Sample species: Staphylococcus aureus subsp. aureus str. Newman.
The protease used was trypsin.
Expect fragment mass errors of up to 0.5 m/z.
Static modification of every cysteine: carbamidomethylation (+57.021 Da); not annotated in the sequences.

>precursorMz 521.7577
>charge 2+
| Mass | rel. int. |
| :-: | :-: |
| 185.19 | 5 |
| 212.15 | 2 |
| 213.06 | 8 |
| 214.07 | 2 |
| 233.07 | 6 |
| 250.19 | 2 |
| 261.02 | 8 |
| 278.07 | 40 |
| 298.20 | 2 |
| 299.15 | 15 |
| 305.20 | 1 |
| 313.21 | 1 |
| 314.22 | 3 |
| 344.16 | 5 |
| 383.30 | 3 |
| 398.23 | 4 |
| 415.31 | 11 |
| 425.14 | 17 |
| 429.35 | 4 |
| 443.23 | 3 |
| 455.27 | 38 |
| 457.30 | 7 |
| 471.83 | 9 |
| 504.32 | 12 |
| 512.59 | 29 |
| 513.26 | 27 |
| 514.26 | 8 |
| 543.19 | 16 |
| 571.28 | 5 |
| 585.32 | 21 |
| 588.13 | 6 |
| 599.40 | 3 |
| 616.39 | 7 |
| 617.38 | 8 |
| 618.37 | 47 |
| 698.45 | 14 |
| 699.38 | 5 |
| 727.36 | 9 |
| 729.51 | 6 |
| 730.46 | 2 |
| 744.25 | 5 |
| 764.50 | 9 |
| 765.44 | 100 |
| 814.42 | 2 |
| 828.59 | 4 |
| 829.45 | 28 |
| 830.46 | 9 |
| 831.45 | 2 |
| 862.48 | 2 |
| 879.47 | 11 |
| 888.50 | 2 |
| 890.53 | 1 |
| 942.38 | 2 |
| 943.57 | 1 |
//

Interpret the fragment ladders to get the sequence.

Precursor: m/z 521.7577; charge: 2+; neutral mass: 1041.501 Da.

y series, read from the C-terminus, starting from water plus a proton (19.018):
y ion 212.15: +193.13 = an unassigned stretch
y ion 299.15: +87.00 = S
y ion 398.23: +99.08 = V
y ion 455.27: +57.04 = G
y ion 618.37: +163.10 = Y
y ion 765.44: +147.07 = F
y ion 879.47: +114.03 = N
Going from the last y ion to the whole peptide (MH+): 163.04 = Y

b ladder (N-terminus first), start = proton (1.007):
b2 278.07: +277.06 = a gap that fits N + Y (order open)
b3 425.14: +147.07 = F
b4 588.13: +162.99 = Y
b ion 744.25: +156.12 = a gap that fits R, or G + V (order open)
Whole peptide (MH+, less water) minus the last b ion: 280.25 = an unassigned stretch

The steps fix YNFYGVS[gap 193.13], where a mass stands for residues that they leave open.

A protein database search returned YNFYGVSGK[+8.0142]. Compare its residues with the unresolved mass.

GK[+8.0142] weighs 193.131, for the gap of 193.13.
Total: 1041.501 Da calculated, 1041.501 Da from the precursor.

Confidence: 0.99
Assignments: 765.44 (y7), 618.37 (y6), 278.07 (b2), 455.27 (y5), 512.59 (precursor-H2O++), 425.14 (b3), 299.15 (y3), 879.47 (y8), 727.36 (b6-NH3), 261.02 (b2-NH3), 588.13 (b4), 571.28 (b4-NH3), 744.25 (b6), 398.23 (y4), 383.30 (y7++), 862.48 (y8-NH3), 212.15 (y2)